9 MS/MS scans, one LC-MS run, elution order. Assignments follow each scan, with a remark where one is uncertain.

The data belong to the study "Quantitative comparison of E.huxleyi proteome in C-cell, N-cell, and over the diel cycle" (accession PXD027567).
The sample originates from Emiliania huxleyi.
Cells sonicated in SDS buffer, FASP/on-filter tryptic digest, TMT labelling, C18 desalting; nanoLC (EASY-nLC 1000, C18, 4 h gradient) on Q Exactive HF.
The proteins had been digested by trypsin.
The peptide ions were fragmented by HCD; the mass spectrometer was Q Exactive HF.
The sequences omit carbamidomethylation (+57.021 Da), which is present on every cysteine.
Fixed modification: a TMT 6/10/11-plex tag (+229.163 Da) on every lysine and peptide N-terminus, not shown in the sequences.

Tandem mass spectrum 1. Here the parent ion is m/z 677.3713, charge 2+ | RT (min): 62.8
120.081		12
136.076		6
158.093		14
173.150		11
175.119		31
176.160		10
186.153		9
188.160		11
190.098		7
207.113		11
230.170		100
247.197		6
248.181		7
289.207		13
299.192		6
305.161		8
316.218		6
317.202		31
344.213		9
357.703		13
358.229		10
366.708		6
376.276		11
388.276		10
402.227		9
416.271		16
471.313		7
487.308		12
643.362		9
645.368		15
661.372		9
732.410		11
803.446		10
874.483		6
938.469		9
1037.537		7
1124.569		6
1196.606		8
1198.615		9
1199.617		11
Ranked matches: {"QLLNSYGSSR": 0.55}
Peak labels: 230.170 = cleaved tag | 175.119 = y1 | 158.093 = y1-17 | 358.229 = b1 | 471.313 = b2 | 136.076 = imm. Y

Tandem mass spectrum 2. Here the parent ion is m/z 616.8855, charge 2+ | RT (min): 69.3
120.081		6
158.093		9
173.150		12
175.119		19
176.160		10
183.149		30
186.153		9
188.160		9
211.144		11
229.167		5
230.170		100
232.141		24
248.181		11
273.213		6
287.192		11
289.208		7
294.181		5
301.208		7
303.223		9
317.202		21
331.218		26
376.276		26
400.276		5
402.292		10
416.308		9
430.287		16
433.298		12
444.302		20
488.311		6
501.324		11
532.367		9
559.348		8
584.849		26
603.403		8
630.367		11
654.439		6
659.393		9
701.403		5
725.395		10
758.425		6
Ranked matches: {"SLAEAGVK": 0.95}
Modifications: only the fixed ones
Calculated mass: 1231.7542 Da
Explained intensity: 41%
Peak labels: 230.170 = cleaved tag | 376.276 = y1 | 317.202 = b1 | 430.287 = b2 | 630.367 = b4 | 501.324 = b3 | 402.292 = a2 | 532.367 = y3 | 603.403 = y4 | 289.208 = a1 | 758.425 = b6 | 701.403 = b5

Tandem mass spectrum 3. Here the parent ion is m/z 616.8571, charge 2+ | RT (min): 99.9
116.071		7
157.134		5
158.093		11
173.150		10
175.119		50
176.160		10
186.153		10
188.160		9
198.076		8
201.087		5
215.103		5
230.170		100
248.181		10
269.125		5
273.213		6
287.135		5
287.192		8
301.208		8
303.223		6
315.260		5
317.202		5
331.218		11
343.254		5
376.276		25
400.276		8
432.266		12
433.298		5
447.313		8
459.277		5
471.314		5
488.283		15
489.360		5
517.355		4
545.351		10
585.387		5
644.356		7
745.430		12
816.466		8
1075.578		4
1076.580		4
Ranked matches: {"TTIAEALER": 0.85}
Modifications: only the fixed ones
Calculated mass: 1231.6975 Da
Explained intensity: 55%
Peak labels: 230.170 = cleaved tag | 175.119 = y1 | 488.283 = y4 | 432.266 = b2 | 745.430 = b5 | 331.218 = b1 | 158.093 = y1-17 | 545.351 = b3 | 816.466 = b6 | 303.223 = a1 | 287.135 = y2-17 | 517.355 = a3

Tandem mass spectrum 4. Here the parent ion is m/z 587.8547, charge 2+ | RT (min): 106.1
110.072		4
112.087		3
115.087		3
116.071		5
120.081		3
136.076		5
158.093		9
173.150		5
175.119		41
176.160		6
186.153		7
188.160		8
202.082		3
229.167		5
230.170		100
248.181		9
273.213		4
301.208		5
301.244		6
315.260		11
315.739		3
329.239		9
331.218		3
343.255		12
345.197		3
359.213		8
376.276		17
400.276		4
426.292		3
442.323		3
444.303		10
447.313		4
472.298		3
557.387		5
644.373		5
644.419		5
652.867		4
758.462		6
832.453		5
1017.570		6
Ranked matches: {"ITISNLER": 0.85}
Modifications: only the fixed ones
Calculated mass: 1173.6920 Da
Explained intensity: 58%
Peak labels: 230.170 = cleaved tag | 175.119 = y1 | 343.255 = b1 | 315.260 = a1 | 444.303 = b2 | 158.093 = y1-17 | 758.462 = b5 | 832.453 = y7 | 557.387 = b3 | 644.419 = b4 | 112.087 = imm. R-17 | 426.292 = b2-18

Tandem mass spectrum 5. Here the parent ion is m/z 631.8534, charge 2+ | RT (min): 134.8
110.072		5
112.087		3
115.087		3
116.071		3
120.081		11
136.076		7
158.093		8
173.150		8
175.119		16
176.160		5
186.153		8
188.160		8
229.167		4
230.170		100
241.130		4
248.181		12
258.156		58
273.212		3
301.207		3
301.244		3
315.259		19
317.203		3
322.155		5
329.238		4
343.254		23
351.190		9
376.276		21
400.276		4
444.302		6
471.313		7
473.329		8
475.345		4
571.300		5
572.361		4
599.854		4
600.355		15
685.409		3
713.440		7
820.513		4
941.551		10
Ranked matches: {"IQELIDM(+15.99)R": 0.90}
Modifications: oxidation on M7
Calculated mass: 1261.6903 Da
Explained intensity: 64%
Peak labels: 230.170 = cleaved tag | 258.156 = y2-64 | 343.254 = b1 | 315.259 = a1 | 175.119 = y1 | 600.355 = b3 | 941.551 = b6 | 158.093 = y1-17 | 471.313 = b2 | 713.440 = b4 | 322.155 = y2 | 572.361 = a3 | 599.854 = prec-64^2 | 112.087 = imm. R-17

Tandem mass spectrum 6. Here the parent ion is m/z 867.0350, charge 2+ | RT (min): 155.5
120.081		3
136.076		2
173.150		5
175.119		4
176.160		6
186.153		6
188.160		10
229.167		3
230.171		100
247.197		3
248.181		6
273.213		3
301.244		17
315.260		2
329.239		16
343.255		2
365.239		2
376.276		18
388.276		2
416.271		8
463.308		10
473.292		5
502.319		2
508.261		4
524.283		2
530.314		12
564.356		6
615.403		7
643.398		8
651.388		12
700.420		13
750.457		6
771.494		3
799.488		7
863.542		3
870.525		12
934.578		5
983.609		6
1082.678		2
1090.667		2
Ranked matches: {"VGVLAHGARLAAAAAR": 0.40}
Peak labels: 230.171 = cleaved tag | 301.244 = a1 | 329.239 = b1 | 700.420 = b13-17^2 | 870.525 = y9 | 530.314 = y6 | 643.398 = y7 | 799.488 = y8 | 934.578 = b8 | 175.119 = y1 | 863.542 = b7 | 1090.667 = b9

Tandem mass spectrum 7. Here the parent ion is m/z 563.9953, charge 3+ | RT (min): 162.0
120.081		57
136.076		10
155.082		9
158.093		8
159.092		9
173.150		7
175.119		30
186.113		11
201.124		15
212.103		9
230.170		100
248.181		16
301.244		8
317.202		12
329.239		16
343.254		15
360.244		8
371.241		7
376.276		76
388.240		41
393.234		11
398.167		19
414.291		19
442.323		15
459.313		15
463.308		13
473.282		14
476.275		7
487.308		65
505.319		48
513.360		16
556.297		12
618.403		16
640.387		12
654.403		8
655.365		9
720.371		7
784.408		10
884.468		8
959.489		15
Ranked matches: {"LAVTDDDIIEK": 0.95}
Modifications: only the fixed ones
Calculated mass: 1688.9602 Da
Explained intensity: 46%
Peak labels: 230.170 = cleaved tag | 376.276 = y1 | 487.308 = y2-18 | 505.319 = y2 | 414.291 = b2 | 618.403 = y3 | 513.360 = b3 | 343.254 = b1 | 959.489 = b7

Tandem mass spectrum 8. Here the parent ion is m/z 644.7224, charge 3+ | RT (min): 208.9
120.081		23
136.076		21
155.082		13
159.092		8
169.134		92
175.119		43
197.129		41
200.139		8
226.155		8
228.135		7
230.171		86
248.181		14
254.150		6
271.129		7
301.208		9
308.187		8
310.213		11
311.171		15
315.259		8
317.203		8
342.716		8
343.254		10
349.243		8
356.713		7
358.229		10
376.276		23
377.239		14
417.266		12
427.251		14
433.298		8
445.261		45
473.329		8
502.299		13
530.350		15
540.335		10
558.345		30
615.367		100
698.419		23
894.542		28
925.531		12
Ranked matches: none found

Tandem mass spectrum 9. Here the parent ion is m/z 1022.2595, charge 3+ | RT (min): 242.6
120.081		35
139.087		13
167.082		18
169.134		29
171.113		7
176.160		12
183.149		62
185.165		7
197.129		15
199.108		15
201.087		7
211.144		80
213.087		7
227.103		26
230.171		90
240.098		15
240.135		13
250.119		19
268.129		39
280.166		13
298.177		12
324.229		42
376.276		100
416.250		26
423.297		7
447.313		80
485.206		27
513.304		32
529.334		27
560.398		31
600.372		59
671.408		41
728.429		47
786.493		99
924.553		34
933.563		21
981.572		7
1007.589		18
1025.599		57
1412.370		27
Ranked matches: {"WLAAGPVTPSTPLLVAAEQFPELAK": 0.99}
Modifications: only the fixed ones
Calculated mass: 3063.7414 Da
Explained intensity: 82%
Peak labels: 376.276 = y1 | 786.493 = y5 | 230.171 = cleaved tag | 211.144 = internal PL | 447.313 = y2 | 183.149 = internal PL-28 | 600.372 = b3 | 1025.599 = b8 | 728.429 = b5 | 324.229 = internal PLL | 671.408 = b4 | 120.081 = imm. F | 924.553 = b7 | 560.398 = y3 | 169.134 = internal PV-28 | 529.334 = b2 | 416.250 = b1 | 227.103 = internal PE | 933.563 = y6 | 1007.589 = b8-18 | 199.108 = internal TP | 197.129 = internal PV | 280.166 = internal PVT-18 | 298.177 = internal PVT | 201.087 = internal AE | 171.113 = internal VA | 423.297 = internal PLLV